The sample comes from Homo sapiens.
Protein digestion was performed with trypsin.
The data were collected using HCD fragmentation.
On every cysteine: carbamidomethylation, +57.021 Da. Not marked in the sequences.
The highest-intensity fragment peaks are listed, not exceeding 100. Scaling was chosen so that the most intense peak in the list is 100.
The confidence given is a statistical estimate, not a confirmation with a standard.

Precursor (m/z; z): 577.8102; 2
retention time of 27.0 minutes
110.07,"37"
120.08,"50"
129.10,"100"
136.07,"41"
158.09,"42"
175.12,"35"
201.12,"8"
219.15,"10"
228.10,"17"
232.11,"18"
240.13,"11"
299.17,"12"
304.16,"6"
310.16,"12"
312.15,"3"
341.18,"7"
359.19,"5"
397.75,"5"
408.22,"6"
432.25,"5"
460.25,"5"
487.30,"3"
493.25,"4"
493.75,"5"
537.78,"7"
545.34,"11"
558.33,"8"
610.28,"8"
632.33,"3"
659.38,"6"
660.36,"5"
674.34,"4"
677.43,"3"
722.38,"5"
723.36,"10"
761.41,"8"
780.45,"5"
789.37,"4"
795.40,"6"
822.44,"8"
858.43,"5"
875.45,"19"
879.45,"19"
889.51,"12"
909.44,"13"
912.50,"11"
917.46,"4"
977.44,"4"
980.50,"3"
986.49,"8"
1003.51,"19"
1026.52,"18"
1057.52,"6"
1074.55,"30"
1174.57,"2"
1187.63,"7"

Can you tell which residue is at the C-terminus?
The residue is lysine (K).

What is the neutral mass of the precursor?
The neutral mass is 1153.606 Da, from (m/z − 1.00728) × 2.

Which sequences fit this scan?
- KFGVLSDNFK (confident, 99%)

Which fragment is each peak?
129.10 -> y1-H2O+; 120.08 -> immonium F; 879.45 -> y8+; 1026.52 -> y9+; 545.34 -> b5+; 723.36 -> y6+; 610.28 -> y5+; 408.22 -> y3+; 432.25 -> b4+

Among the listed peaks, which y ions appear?
y3, y5, y6, y8 and y9.

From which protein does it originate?
Amidophosphoribosyltransferase (PPAT, Q06203), residues 372 to 381.

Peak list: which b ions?
b4 and b5.